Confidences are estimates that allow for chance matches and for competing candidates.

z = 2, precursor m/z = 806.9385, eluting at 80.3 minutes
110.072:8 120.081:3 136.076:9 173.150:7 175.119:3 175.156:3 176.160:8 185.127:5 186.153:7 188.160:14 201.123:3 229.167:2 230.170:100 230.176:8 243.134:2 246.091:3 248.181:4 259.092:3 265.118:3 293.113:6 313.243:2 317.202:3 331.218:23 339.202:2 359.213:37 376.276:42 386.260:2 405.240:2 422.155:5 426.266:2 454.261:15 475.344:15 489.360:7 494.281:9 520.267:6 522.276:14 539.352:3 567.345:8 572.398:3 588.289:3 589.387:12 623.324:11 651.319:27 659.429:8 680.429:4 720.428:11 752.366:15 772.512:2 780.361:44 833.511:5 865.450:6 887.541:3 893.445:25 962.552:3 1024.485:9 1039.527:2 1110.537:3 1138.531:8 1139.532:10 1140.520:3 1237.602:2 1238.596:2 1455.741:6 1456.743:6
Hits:
* (tmt)-EYQ(deam)ELMNVK(tmt) | confident, 99%
Modified residues: a TMT 6/10/11-plex tag on the N-terminus, deamidation on Q3 and a TMT 6/10/11-plex tag on K9
Elemental formula: C66[13C]8H119N13[15N]2O22S
Calculated monoisotopic mass: 1611.8584 Da
Precursor error: +2.5 ppm
Bond coverage: 8 of 8
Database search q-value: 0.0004
Observed mass: 1611.862 Da
Order taken from the database: none
Marked peaks: 230.170 [intact tag], 780.361 [b4], 376.276 [y1], 359.213 [b1], 651.319 [b3], 893.445 [b5], 331.218 [a1], 475.344 [y2], 752.366 [a4], 522.276 [b2], 589.387 [y3], 720.428 [y4], 623.324 [a3], 1139.532 [b7 isotope], 1024.485 [b6], 494.281 [a2], 136.076 [imm Y], 1138.531 [b7], 865.450 [a5], 293.113 [internal YQ(deam)], 833.511 [y5], 422.155 [internal YQ(deam)E], 265.118 [internal YQ(deam)-CO], 259.092 [internal Q(deam)E], 962.552 [y6], 1110.537 [a7], 246.091 [internal MN], 1238.596 [b8 isotope], 243.134 [internal EL], 1237.602 [b8]

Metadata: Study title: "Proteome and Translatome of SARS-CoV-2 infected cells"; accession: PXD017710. Organism: Homo sapiens. Enzyme: trypsin. The instrument was Q Exactive HF, and the fragmentation method was HCD.